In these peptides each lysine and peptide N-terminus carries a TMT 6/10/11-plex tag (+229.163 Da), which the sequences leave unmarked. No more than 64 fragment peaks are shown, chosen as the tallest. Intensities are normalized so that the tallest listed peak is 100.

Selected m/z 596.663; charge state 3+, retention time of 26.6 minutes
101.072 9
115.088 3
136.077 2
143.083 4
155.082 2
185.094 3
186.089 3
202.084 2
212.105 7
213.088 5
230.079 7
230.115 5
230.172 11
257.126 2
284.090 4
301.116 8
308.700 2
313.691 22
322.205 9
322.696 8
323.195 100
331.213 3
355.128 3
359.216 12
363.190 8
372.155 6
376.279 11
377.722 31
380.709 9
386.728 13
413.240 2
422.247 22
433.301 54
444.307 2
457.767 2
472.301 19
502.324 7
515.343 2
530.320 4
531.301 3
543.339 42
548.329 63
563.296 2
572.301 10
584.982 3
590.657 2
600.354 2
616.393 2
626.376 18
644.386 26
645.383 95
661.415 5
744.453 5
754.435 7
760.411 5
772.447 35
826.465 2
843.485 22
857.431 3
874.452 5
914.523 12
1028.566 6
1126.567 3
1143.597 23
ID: ELATQAANDPN(+0.98)GK, 0.99
PTMs: deamidation on N11 | Bonds covered: 12 of 12 | Neutral mass: 1786.967 Da | Residues whose order the peaks leave open: none
Peak assignments:
101.072 9 immonium Q
115.088 3 AA-CO internal
136.077 2 ?
143.083 4 AA internal
155.082 2 ?
185.094 3 DP-CO internal
186.089 3 AN internal
202.084 2 ND-CO internal
212.105 7 TQ-H2O internal
213.088 5 DP internal
230.079 7 ND internal
230.115 5 TQ internal
230.172 11 tag ion
257.126 2 AAN internal
284.090 4 ?
301.116 8 AND internal
308.700 2 ?
313.691 22 ?
322.205 9 ?
322.696 8 ?
323.195 100 y4++
331.213 3 ?
355.128 3 ?
359.216 12 b1
363.190 8 ?
372.155 6 AAND internal
376.279 11 y1
377.722 31 ?
380.709 9 y5++
386.728 13 ?
413.240 2 ?
422.247 22 ?
433.301 54 y2
444.307 2 a2
457.767 2 ?
472.301 19 b2
502.324 7 ?
515.343 2 a3
530.320 4 y3-H2O
531.301 3 y3-NH3
543.339 42 b3
548.329 63 y3
563.296 2 ?
572.301 10 ?
584.982 3 ?
590.657 2 precursor-H2O+++
600.354 2 ?
616.393 2 a4
626.376 18 b4-H2O
644.386 26 b4
645.383 95 y4
661.415 5 ?
744.453 5 a5
754.435 7 b5-H2O
760.411 5 y5
772.447 35 b5
826.465 2 b6-NH3
843.485 22 b6
857.431 3 y6-NH3
874.452 5 y6
914.523 12 b7
1028.566 6 b8
1126.567 3 b9-NH3
1143.597 23 b9

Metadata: Digest: trypsin. The spectra were recorded with HCD fragmentation.